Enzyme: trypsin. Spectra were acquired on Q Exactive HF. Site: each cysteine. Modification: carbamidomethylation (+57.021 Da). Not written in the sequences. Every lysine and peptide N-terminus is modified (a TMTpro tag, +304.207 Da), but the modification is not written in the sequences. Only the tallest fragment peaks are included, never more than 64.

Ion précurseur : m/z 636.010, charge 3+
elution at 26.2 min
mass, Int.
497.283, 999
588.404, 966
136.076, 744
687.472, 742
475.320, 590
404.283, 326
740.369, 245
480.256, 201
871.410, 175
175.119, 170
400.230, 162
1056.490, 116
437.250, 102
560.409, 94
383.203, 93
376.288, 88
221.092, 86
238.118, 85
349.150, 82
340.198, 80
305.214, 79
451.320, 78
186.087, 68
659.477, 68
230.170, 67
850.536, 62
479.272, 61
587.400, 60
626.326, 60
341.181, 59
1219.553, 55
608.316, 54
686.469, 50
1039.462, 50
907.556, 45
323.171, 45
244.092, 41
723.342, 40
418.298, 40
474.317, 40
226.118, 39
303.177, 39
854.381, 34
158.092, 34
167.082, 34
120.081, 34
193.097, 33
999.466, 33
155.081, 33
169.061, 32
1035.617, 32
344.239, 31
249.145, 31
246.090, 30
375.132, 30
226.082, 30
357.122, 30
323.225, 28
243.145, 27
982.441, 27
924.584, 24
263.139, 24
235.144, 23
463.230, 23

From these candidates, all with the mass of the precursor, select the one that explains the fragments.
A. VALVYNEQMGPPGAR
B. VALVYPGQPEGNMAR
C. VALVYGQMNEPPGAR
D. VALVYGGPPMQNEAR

C - VALVYGQMNEPPGAR. Per candidate, the matched b and y ions number 12 for A, 8 for B, 18 for C and 10 for D.

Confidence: confident, 99%
Peak identities: imm(Y) at 136.076 | internal PG at 155.081 | y1-NH3 at 158.092 | y1 at 175.119 | internal GQ at 186.087 | internal YG-CO at 193.097 | internal YG at 221.092 | internal NE-H2O at 226.082 | internal PGA at 226.118 | internal VY-CO at 235.144 | internal NE at 244.092 | internal MN at 246.090 | y5²⁺ at 249.145 | internal VY at 263.139 | y3 at 303.177 | whole tag at 305.214 | internal PPGA at 323.171 | internal YGQ at 349.150 | internal MNE-H2O at 357.122 | internal MNE at 375.132 | a1 at 376.288 | y4-NH3 at 383.203 | y4 at 400.230 | b1 at 404.283 | b2 at 475.320 | y5-NH3 at 480.256 | y5 at 497.283 | a3 at 560.409 | b3 at 588.404 | y6-H2O at 608.316 | y6 at 626.326 | a4 at 659.477 | b4 at 687.472 | y7-NH3 at 723.342 | y7 at 740.369 | b5 at 850.536 | y8-NH3 at 854.381 | y8 at 871.410 | b6 at 907.556 | y9-NH3 at 982.441 | y9 at 999.466 | b7 at 1035.617 | y10-NH3 at 1039.462 | y10 at 1056.490 | y11 at 1219.553